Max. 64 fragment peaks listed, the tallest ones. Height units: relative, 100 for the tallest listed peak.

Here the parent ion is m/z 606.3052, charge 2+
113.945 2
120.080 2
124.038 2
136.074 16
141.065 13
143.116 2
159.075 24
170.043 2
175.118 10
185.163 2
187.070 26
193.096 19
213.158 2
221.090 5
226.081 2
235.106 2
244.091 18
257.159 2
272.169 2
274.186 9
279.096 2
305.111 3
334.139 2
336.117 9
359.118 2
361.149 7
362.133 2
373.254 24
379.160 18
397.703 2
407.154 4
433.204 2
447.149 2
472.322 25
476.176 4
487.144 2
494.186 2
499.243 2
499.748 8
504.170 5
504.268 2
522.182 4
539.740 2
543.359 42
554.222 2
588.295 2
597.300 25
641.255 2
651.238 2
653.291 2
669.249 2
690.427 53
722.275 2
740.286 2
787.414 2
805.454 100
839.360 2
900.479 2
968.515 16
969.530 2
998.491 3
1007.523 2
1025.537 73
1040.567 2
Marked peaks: 120.08 = immonium F | 136.07 = immonium Y | 159.08 = a2 | 175.12 = y1 | 187.07 = b2 | 193.10 = int GY-CO | 221.09 = int GY | 226.08 = b3-H2O | 244.09 = b3 | 257.16 = y2-NH3 | 274.19 = y2 | 279.10 = int YD | 334.14 = int DFA | 336.12 = int GYD | 373.25 = y3 | 379.16 = a4 | 407.15 = b4 | 433.20 = int DFAV | 472.32 = y4 | 494.19 = a5 | 504.17 = b5-H2O | 504.27 = y9-H2O++ | 522.18 = b5 | 543.36 = y5 | 597.30 = parent-H2O++ | 641.26 = a6 | 651.24 = b6-H2O | 669.25 = b6 | 690.43 = y6 | 722.28 = b7-H2O | 740.29 = b7 | 805.45 = y7 | 839.36 = b8 | 968.52 = y8 | 1007.52 = y9-H2O | 1025.54 = y9
Peptide matches: {"GEGYDFAVVVR": 0.99}
PTMs: none
Elemental formula: C55H82N14O17
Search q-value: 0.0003
Species: Rhodotorula toruloides
Measured neutral mass: 1210.596 Da
Stretches of unproven order: G1-E2

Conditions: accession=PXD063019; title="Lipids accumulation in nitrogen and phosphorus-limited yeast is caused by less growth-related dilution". The study covers Yarrowia lipolytica and Rhodotorula toruloides. Conditions of this sample: strain: IFO0880; material: cells; method: label-free data-dependent acquisition, Orbitrap Fusion Lumos. Digested with trypsin. Fragment ions were generated by HCD.